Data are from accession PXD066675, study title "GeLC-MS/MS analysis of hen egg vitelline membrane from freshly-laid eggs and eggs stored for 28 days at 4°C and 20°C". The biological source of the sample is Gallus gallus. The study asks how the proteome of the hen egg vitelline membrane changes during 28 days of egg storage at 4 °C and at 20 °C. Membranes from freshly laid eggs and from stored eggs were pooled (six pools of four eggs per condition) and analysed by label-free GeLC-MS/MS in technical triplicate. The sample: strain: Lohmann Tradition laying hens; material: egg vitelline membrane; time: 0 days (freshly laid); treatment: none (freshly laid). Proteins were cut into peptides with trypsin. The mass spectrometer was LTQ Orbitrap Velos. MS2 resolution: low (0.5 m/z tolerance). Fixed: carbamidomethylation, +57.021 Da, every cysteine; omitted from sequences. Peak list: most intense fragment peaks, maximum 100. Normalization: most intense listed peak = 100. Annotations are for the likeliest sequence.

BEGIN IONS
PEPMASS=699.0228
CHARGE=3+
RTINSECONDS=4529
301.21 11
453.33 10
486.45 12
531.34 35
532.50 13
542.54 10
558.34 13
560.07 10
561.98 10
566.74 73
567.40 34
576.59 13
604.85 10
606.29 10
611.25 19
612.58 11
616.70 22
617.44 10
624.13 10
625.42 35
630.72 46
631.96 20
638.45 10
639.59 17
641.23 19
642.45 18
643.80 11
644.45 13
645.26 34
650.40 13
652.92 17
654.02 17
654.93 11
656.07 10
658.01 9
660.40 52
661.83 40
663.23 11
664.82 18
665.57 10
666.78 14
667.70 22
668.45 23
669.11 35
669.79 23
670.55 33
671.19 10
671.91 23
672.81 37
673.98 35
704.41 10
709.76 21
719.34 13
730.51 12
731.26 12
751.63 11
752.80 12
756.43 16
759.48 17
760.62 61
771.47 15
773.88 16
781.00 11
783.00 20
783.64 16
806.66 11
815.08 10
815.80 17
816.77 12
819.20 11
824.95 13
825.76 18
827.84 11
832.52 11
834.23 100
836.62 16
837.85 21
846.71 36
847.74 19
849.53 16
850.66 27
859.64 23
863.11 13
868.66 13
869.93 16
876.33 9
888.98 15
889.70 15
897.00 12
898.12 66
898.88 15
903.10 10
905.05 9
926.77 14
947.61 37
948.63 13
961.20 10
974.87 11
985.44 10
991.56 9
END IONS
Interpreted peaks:
y5+: 531.34
y6+ +E: 660.40
y7+ +V: 759.48
y11++: 630.72
y13++ +LF: 760.62
y14++ +F: 834.23
y15++ +Q: 898.12
y16++ +V: 947.61
b3+ +SNV: 301.21
b7+: 836.62
b10++ +REQ: 625.42
b11++ +S: 669.11
b13++ +VE: 783.00
b17++: 961.20
y8+ or b15++: 846.71
y5+ isotope: 532.50
Assignment: SNVQFLFREQSVEGAVER (very high, 99%)
Molecular formula: C91H143N27O30; Calculated monoisotopic mass: 2094.0494 Da; Mass error: -1.4 ppm; Matched intensity: 30%; Neutral mass: 2094.047 Da; Order not fixed by the main ion series: S1-N2, L6-F7, R8-Q10, G14-E17